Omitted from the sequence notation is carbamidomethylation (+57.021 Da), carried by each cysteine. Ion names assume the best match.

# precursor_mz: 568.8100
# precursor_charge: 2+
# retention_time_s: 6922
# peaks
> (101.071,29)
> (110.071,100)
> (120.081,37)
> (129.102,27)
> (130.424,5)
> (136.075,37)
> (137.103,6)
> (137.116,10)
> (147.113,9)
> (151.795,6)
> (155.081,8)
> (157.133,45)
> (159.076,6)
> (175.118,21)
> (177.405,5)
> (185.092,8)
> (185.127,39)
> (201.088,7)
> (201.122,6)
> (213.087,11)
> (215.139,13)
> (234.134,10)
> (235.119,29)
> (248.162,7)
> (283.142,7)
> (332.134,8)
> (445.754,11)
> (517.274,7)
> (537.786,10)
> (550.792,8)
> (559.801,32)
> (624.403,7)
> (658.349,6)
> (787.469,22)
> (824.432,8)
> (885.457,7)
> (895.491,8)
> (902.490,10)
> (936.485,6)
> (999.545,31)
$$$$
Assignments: immonium H (110.071), y1-H2O (129.102), y1 (147.113), b2 (235.119), b3-H2O (332.134), p-H2O^2 (559.801), y6 (787.469), y8 (999.545)
Best match: HPN[Deamidated]VKNLWK
How sure: highly likely
Alternatives: HPNVKN[Deamidated]LWK, less likely
Theoretical neutral mass: 1135.6138 Da
Precursor error: -7.4 ppm
Intensity explained: 39%
Cleavages seen: 4 of 8
Measured neutral mass: 1135.605 Da

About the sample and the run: The sample under study is from Homo sapiens. The technique used to fragment the peptides was HCD.